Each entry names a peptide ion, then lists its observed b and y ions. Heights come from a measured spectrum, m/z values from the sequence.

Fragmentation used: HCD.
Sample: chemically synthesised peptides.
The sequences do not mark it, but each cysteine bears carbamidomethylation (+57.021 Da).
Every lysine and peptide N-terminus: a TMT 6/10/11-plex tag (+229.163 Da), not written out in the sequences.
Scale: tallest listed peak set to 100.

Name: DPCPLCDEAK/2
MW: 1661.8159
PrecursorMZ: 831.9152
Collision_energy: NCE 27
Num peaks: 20
345.197 100 b1
376.276 12 y1
442.250 2 b2
447.313 15 y2
531.279 7 y7++
576.355 30 y3
602.281 18 b3
611.294 4 y8++
659.820 26 y9++
691.382 6 y4
699.333 1 b4
812.417 5 b5
851.413 10 y5
972.448 4 b6
1061.550 22 y7
1087.475 15 b7
1216.518 6 b8
1221.581 3 y8
1287.555 3 b9
1318.633 42 y9

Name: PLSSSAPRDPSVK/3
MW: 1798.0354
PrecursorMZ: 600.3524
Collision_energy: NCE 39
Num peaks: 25
327.223 2 b1
330.218 9 y4++
376.276 48 y1
440.307 15 b2
475.344 17 y2
513.301 16 b8++
514.309 9 y7++
527.339 10 b3
549.827 5 y8++
562.376 17 y3
570.814 75 b9++
593.343 4 y9++
614.371 9 b4
636.859 7 y10++
659.429 100 y4
662.857 4 b11++
680.375 13 y11++
701.403 20 b5
712.391 4 b12++
736.917 7 y12++
772.440 24 b6
774.456 10 y5
1027.610 2 y7
1140.621 2 b9
1272.711 1 y10

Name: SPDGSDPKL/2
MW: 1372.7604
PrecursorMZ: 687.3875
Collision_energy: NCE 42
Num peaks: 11
317.202 40 b1
489.360 6 y2
529.282 27 b3
586.413 100 y3
621.840 2 b8++
673.335 3 b5
701.440 2 y4
788.362 39 b6
845.493 6 y6
960.520 2 y7
1057.573 4 y8